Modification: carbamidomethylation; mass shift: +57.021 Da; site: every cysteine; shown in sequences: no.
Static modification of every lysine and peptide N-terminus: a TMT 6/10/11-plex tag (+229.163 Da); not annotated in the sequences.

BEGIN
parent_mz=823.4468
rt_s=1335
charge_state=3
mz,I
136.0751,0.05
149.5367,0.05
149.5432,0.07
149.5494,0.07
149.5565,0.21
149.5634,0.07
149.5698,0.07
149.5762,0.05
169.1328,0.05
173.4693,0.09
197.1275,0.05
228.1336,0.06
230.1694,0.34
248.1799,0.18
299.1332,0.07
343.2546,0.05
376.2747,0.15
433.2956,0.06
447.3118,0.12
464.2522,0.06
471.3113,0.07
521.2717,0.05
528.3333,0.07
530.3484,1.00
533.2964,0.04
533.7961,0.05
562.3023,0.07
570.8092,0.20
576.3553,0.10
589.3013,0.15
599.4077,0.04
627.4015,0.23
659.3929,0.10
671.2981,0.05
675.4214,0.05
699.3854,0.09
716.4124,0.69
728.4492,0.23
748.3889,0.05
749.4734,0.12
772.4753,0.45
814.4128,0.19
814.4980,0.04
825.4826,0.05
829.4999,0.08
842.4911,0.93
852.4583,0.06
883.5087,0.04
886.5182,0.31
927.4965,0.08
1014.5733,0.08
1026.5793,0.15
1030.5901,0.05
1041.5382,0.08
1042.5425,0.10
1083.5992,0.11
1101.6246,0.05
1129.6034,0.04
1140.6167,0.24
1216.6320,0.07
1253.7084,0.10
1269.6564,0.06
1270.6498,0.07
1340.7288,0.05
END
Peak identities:
376.27 y1 +K
447.31 y2 +A
576.36 y3 +E
675.42 y4 +V
772.48 y5 +P
589.30 b3 +TEE
814.41 b5 +PQ
927.50 b6 +L
1041.54 b7 +N
1140.62 b8 +V
1269.66 b9 +E
883.51 y6-NH3
230.17 intact tag
1042.54 b7 13C
1270.65 b9 13C
Peptide candidates:
  TEEPQLNVEVAEQPVEAK (near certain, 99%)
Mods: only the fixed ones
Molecular formula: C102[13C]8H180N24[15N]2O37
Intensity explained: 25%
Backbone bonds with an ion: 11 of 17
Species: Chaetomium thermophilum
Observed mass: 2467.319 Da

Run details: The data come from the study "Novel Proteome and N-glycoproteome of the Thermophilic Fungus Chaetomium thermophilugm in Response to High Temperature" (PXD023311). The sample under study is from Thermochaetoides thermophila. Experimental condition: strain: CGMCC 3.17990; material: mycelium; medium: CCM medium; time: 3 days growth; temperature: 30, 50 and 55 °C mixed in one TMT set; fraction: 2. The proteins were cleaved with trypsin. Instrument: Q Exactive Plus, HCD.